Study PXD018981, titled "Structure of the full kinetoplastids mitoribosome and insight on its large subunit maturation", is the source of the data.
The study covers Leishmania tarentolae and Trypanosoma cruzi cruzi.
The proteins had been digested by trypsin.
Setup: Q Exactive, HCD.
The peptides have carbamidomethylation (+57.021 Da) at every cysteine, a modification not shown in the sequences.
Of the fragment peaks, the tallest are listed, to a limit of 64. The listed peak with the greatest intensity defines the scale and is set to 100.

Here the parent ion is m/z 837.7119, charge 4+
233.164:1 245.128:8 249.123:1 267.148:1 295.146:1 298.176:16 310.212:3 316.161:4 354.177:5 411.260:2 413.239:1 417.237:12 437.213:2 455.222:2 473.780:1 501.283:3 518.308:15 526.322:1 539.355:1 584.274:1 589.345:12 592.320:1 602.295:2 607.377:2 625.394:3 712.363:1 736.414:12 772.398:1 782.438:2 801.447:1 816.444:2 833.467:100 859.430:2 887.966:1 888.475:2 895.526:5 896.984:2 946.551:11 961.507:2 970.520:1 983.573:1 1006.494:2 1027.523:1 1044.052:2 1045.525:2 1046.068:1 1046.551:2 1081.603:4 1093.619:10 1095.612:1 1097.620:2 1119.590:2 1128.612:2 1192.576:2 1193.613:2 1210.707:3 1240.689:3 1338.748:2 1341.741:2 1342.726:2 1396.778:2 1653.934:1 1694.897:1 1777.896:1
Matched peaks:
  518.308 y4
  589.345 y5 +A
  736.414 y6 +F
  833.467 y7 +P
  417.237 y7²⁺
  946.551 y8 +L
  473.780 y8²⁺
  1093.619 y9 +F
  1240.689 y10 +F
  1341.741 y11 +T
  1694.897 y14 +PQQ
  413.239 b4
  526.322 b5 +L
  625.394 b6 +V
  983.573 b9 +TKE
  1097.620 b10 +N
  1210.707 b11 +I
  1396.778 b12 +W
  1653.934 b14 +KE
  501.283 y4-NH3
  816.444 y7-NH3
  298.176 b3-H2O
  607.377 b6-H2O
  1046.068 b18-NH3²⁺
  1119.590 b19-NH3²⁺
  245.128 internal PF
  249.123 internal TF
  267.148 internal FF-CO
  295.146 internal FF
  310.212 internal PLV
  354.177 internal PQQ
  411.260 internal PLVT
  455.222 internal PQQT
  539.355 internal PLVTK
  602.295 internal PQQTF
Assignment: TTLPLVTKENIWKEPQQTFFLPFAPFVR
Probability correct: 99%
Formula: C162H243N37O40 | Precursor mass error: +2.0 ppm | Share of listed intensity explained: 82% | Backbone bonds with an ion: 16 of 27 | Protein match: Uncharacterized protein (LtaPh_3307500, A0A640KQZ2) | Observed mass: 3346.818 Da | Order not fixed by the main ion series: T1-P4, T7-E9, K13-E14, P15-Q17, P25-R28